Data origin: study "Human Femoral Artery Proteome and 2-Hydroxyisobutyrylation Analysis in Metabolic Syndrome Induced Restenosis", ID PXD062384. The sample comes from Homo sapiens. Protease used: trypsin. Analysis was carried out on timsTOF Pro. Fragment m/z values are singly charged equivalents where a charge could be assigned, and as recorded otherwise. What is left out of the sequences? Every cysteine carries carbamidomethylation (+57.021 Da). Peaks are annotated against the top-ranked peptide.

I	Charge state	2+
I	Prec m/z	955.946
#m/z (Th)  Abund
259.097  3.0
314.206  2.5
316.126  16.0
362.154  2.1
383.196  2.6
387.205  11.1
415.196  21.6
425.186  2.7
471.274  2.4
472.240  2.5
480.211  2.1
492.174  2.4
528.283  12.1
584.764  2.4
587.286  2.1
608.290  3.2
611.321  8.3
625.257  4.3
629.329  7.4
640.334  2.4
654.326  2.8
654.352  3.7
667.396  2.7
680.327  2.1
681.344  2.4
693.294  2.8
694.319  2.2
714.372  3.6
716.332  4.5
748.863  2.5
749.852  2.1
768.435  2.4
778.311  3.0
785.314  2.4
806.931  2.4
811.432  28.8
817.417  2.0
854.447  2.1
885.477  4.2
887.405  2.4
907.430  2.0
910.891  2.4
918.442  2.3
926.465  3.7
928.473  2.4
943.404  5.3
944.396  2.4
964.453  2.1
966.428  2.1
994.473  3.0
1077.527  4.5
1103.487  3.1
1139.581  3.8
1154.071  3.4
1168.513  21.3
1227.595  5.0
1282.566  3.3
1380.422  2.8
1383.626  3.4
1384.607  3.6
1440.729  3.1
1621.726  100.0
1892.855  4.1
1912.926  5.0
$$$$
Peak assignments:
y6: 608.290
y9: 943.404
y11: 1168.513
y11^2: 584.764
y12: 1282.566
y13: 1383.626
b3: 316.126
b4: 415.196
b5: 528.283
b6: 629.329
b6-18: 611.321
a4: 387.205
int. VLT: 314.206
Shortlist:
1) FN[Ammonia-loss]AVLTNPQGDYDTSTGK 40%
Measured neutral mass: 1909.877 Da